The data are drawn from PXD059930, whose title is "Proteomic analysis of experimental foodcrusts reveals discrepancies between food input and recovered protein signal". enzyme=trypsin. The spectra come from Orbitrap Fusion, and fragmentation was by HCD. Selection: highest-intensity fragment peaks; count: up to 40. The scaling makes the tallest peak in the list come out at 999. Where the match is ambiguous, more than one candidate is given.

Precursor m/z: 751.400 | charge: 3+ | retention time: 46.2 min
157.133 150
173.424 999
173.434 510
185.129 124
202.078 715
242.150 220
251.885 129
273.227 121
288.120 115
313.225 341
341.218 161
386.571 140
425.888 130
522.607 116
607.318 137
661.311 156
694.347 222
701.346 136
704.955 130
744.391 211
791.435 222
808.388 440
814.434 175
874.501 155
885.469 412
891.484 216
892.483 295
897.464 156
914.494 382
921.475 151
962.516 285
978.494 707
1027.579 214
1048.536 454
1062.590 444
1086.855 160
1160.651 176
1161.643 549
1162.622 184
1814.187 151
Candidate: GTEVADKIAYLLGLNSAEM[+15.9949]LK, probability 0.99
Formula: C99H166N24O33S | Intensity explained: 38% | Bonds covered: 10 of 20 | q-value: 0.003
Peaks accounted for: 288.120 (b3); 313.225 (internal KIA); 607.318 (y5); 694.347 (y6); 701.346 (b7); 744.391 (y7-CH4SO); 808.388 (y7); 814.434 (b8); 885.469 (b9); 914.494 (y9-CH4SO); 921.475 (y8); 978.494 (y9); 1027.579 (y10-CH4SO); 1048.536 (b10)